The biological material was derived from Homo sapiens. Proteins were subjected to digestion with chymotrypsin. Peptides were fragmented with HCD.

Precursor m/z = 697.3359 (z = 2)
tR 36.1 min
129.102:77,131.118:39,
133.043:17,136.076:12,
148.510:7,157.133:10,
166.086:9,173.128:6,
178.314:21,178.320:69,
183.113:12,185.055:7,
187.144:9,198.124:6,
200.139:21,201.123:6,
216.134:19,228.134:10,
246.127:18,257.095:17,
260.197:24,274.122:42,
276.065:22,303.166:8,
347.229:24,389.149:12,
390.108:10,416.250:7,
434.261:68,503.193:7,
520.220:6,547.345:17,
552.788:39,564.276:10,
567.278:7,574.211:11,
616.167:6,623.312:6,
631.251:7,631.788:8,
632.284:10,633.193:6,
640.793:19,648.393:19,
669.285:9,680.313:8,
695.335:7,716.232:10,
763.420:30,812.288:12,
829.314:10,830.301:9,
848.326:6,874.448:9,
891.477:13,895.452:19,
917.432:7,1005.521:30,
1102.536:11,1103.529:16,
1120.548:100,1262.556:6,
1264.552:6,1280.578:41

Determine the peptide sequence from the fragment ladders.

At charge 2+, a precursor m/z of 697.3359 gives a neutral mass of 1392.657 Da.

From a start of water plus a proton (19.018), the y ions read from the C-terminal end:
y2 260.197: +241.179 = a gap that could be K + L/I
y3 347.229: +87.032 = S
y4 434.261: +87.032 = S
y5 547.345: +113.084 = L/I
y6 648.393: +101.048 = T
y7 763.420: +115.027 = D
y8 891.477: +128.057 = Q
y9 1005.521: +114.044 = N
y10 1120.548: +115.027 = D
y11 1280.578: +160.030 = C(+57.02)
Intact peptide (MH+) less the final y ion: 113.09 = L/I

b-ion ladder, read starting at the N-terminus, from a single proton (1.007):
b2 274.122: +273.115 = a gap that could be C(+57.02) + L/I, or S + W
b3 389.149: +115.027 = D
b4 503.193: +114.044 = N
b5 631.251: +128.058 = Q

What the steps support is LC(cam)DNQDTLSS[241.179]; they leave the rest open. L = Leu or Ile.

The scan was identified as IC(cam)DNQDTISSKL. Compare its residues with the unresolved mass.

241.179 Da is KL, whose residues add up to 241.179.
Whole peptide: calculated 1392.655 Da, measured 1392.657.

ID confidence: very strong
Interpreted peaks: 133.043 (imm. C(cam)), 173.128 (internal IS-CO), 183.113 (internal IS-H2O), 198.124 (internal SK-H2O), 201.123 (internal IS), 216.134 (internal SK), 246.127 (a2+), 260.197 (y2+), 274.122 (b2+), 276.065 (internal C(cam)D), 303.166 (internal SSK), 347.229 (y3+), 389.149 (b3+), 390.108 (internal C(cam)DN), 416.250 (y4-H2O+), 434.261 (y4+), 503.193 (b4+), 547.345 (y5+), 631.251 (b5+), 631.788 (b11++), 632.284 (y11-NH3++), 640.793 (y11++), 648.393 (y6+), 763.420 (y7+), 829.314 (b7-H2O+), 830.301 (b7-NH3+), 874.448 (y8-NH3+), 891.477 (y8+), 1005.521 (y9+), 1102.536 (y10-H2O+), 1103.529 (y10-NH3+), 1120.548 (y10+), 1280.578 (y11+)